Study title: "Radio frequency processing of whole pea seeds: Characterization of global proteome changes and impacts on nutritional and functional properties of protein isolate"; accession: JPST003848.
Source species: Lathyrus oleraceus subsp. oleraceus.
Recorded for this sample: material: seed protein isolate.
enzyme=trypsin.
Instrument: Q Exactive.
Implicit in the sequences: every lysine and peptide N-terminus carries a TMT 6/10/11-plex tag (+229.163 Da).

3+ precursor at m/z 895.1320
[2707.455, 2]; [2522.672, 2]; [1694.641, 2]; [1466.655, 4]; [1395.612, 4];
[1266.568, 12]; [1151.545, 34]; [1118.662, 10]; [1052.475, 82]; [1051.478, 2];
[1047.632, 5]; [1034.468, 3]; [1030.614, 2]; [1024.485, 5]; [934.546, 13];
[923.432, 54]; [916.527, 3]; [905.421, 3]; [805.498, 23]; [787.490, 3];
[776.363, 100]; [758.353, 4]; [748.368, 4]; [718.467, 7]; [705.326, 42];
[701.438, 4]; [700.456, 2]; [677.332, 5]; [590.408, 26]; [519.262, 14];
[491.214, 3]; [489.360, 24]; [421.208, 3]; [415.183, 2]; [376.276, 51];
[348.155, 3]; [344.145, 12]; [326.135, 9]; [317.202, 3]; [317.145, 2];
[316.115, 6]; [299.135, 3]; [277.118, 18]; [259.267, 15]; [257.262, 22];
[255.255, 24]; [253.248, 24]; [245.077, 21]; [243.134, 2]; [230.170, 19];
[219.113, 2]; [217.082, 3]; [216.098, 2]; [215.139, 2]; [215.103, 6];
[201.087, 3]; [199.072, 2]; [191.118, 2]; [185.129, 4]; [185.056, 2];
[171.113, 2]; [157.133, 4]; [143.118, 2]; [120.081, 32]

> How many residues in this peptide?
21 residues in total.

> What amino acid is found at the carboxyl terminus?
K, lysine.

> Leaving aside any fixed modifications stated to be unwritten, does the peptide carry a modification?
No reportable modification.

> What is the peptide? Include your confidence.
SSDGEAFEVDEAVALESQTIK
Posterior probability: 99%

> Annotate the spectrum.
120.081: imm(F) | 143.118: int AV-CO | 157.133: int AL-CO | 171.113: int AV | 185.129: int AL | 191.118: int AF-CO | 199.072: int ES-H2O | 201.087: int EA | 215.103: int VD | 215.139: int TI | 216.098: int SQ | 217.082: int ES | 219.113: int AF | 230.170: tag ion | 243.134: int LE | 245.077: int DE | 277.118: int FE | 299.135: int SQT-H2O | 316.115: int DEA | 317.145: int SQT | 317.202: b1 | 326.135: int EVD-H2O | 344.145: int EVD | 348.155: int EAF | 376.276: y1 | 415.183: int VDEA | 489.360: y2 | 491.214: int FEVD | 519.262: b3 | 590.408: y3 | 677.332: a5 | 700.456: y4-H2O | 701.438: y4-NH3 | 705.326: b5 | 718.467: y4 | 748.368: a6 | 758.353: b6-H2O | 776.363: b6 | 787.490: y5-H2O | 805.498: y5 | 905.421: b7-H2O | 916.527: y6-H2O | 923.432: b7 | 934.546: y6 | 1024.485: a8 | 1034.468: b8-H2O | 1047.632: y7 | 1052.475: b8 | 1118.662: y8 | 1151.545: b9 | 1266.568: b10 | 1395.612: b11 | 1466.655: b12

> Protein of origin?
SKP1-like protein (KIW84_024450, A0A9D4YHQ6, Pisum sativum), residues 11 to 31 (not unique: other genes encoding it, 1).

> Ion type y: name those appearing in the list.
y1, y2, y3, y4, y5, y6, y7 and y8.